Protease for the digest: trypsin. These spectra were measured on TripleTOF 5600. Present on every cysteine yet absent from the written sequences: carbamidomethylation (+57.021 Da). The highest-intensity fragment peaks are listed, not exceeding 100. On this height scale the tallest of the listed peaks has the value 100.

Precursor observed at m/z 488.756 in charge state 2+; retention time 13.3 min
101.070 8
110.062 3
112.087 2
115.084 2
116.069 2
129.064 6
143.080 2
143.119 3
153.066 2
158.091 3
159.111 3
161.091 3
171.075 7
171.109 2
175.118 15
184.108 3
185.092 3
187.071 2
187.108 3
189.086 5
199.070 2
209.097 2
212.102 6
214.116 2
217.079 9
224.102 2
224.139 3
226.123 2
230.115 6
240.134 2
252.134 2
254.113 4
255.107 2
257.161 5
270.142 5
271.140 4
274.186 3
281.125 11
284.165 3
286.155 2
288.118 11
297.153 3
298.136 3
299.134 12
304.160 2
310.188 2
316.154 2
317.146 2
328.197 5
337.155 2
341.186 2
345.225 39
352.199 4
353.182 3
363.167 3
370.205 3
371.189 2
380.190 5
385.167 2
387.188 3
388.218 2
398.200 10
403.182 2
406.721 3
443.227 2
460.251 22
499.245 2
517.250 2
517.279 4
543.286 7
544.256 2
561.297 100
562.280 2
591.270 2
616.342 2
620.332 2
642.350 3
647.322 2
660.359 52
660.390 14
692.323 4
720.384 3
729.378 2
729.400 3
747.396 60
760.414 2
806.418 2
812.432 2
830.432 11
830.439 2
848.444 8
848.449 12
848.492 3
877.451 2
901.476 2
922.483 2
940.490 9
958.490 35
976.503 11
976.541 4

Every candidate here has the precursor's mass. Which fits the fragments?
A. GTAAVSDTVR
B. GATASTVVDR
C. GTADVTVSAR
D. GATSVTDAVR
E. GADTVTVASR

Answer D: GATSVTDAVR.

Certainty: confident, 99%
Ion assignments: 101.070 = a2, 112.087 = imm(R-NH3), 129.064 = b2, 158.091 = y1-NH3, 159.111 = internal SV-CO, 161.091 = internal TS-CO, 171.075 = internal TS-H2O, 175.118 = y1, 187.071 = internal DA, 187.108 = internal SV, 189.086 = internal TS, 199.070 = internal TD-H2O, 212.102 = b3-H2O, 217.079 = internal TD, 230.115 = b3, 257.161 = y2-NH3, 274.186 = y2, 288.118 = internal TDA, 299.134 = b4-H2O, 317.146 = b4, 328.197 = y3-NH3, 345.225 = y3, 387.188 = internal VTDA, 398.200 = b5-H2O, 403.182 = internal SVTD, 443.227 = y4-NH3, 460.251 = y4, 499.245 = b6-H2O, 543.286 = y5-H2O, 561.297 = y5, 642.350 = y6-H2O, 660.359 = y6, 729.378 = y7-H2O, 747.396 = y7, 830.439 = y8-H2O, 848.449 = y8, 901.476 = y9-H2O, 976.503 = prec